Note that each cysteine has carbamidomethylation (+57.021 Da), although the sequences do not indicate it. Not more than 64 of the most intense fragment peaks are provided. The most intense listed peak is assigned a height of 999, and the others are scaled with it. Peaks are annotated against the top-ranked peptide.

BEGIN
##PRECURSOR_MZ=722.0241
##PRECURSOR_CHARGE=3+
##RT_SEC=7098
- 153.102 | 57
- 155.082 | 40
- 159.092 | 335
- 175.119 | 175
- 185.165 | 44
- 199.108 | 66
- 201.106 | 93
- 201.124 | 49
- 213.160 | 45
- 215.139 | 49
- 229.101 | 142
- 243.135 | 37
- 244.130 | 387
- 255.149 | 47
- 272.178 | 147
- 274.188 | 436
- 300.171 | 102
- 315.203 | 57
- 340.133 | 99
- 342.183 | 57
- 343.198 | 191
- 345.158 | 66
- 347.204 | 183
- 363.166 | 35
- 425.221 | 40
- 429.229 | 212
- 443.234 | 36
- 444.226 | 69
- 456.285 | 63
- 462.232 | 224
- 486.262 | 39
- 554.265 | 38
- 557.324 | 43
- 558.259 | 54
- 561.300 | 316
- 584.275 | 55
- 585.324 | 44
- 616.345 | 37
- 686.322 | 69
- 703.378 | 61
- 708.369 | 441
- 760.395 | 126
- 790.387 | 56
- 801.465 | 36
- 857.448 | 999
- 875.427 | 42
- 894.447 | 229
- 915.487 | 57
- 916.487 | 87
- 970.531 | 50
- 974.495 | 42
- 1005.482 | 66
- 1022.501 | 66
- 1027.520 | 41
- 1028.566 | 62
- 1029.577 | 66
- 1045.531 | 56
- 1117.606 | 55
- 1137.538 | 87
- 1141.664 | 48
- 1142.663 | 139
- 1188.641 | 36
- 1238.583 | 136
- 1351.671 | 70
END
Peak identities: 159.092 -> imm(W), 175.119 -> y_1, 185.165 -> int. VI-28, 201.106 -> int. PM-28, 213.160 -> int. VI, 215.139 -> int. LT, 229.101 -> int. PM, 243.135 -> int. IE, 244.130 -> b_3, 315.203 -> a_4, 342.183 -> int. PML, 343.198 -> b_4, 347.204 -> y_3, 443.234 -> int. PMLT, 444.226 -> y_4-18, 456.285 -> b_5, 462.232 -> y_4, 558.259 -> int. PMLTD, 561.300 -> y_5, 585.324 -> b_6, 686.322 -> int. PMLTDQ, 708.369 -> y_6, 790.387 -> y_13(2+), 894.447 -> y_7, 1005.482 -> y_8-17, 1022.501 -> y_8, 1137.538 -> y_9, 1238.583 -> y_10, 1351.671 -> y_11
First choice: SGVVIEPMLTDQWFVDTAR
Confidence: 0.90
PTMs: none | Molecular formula: C97H150N24O30S | Calculated mass: 2163.0670 Da | Error: -7.6 ppm | Bonds covered: 14 of 18 | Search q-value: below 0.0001 | Protein's organism: Paracoccus denitrificans | Measured neutral mass: 2163.050 Da | Order taken from the database: S1-V3, P7-M8, T17-A18

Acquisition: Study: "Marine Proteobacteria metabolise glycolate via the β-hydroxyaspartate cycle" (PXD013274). The sample is from Paracoccus denitrificans PD1222. Sample details: strain: PD1222; material: cells; time: mid-exponential phase; extract: SDS lysate, tryptic peptides (SP3). Proteolytic enzyme: trypsin. Instrument | Q Exactive.